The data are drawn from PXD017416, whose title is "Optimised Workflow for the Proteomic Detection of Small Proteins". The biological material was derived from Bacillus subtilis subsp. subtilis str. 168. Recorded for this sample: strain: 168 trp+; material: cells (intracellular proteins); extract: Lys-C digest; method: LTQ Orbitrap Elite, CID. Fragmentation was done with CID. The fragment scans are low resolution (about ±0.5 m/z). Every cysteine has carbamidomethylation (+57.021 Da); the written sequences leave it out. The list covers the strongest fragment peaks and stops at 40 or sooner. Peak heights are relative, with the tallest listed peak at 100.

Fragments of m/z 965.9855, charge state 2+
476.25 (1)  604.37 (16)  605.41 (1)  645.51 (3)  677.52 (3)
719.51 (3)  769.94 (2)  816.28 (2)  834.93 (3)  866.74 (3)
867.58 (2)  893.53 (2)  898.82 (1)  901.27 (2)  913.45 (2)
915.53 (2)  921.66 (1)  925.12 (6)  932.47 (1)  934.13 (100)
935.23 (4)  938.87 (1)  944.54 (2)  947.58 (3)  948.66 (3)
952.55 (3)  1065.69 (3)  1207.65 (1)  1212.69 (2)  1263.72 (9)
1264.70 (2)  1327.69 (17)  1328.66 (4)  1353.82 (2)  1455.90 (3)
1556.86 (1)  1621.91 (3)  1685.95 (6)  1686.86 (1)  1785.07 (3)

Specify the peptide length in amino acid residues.
Residue count: 17.

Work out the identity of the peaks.
604.37,y6
605.41,y6 iso1
677.52,y12++
719.51,y7
952.55,b8
1065.69,b9
1212.69,b10
1327.69,b11
1328.66,b11 iso1
1353.82,y12
1455.90,b13
1556.86,b14
1685.95,b15
1686.86,b15 iso1
1785.07,b16

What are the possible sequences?
  VVTYDFARLM(ox)DGATEVK (near certain)